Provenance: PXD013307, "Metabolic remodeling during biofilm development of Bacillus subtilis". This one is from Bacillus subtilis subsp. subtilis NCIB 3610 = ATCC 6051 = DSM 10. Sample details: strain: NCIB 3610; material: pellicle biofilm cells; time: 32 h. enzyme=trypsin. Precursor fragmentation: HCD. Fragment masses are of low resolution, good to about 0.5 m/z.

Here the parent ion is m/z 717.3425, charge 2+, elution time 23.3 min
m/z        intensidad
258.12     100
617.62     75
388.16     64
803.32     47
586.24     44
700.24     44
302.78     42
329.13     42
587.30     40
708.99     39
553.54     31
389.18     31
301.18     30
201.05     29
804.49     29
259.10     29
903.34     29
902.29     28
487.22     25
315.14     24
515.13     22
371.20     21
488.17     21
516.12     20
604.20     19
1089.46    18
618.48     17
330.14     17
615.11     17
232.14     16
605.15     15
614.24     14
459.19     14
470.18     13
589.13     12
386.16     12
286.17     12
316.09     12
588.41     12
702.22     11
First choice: AEGAWVTDTDGRR - 0.99
PTMs: none | Formula: C59H92N20O22 | Monoisotopic mass: 1432.6695 Da | Error: +0.7 ppm | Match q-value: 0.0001 | Species: Bacillus subtilis | Neutral mass: 1432.670 Da | Order not fixed by the main ion series: A1-E2, T7-D8, T9-D10, G11-R13
Peaks accounted for: 258.12 (b3) | 617.62 (y11^2) | 388.16 (y3) | 803.32 (y7-NH3) | 586.24 (y5-H2O or a6) | 329.13 (b4) | 553.54 (y9^2) | 201.05 (b2) | 804.49 (y7-NH3 iso1) | 903.34 (a9) | 902.29 (y8-NH3) | 487.22 (a5) | 515.13 (b5) | 371.20 (y3-NH3) | 604.20 (y5) | 614.24 (b6) | 702.22 (y6-NH3)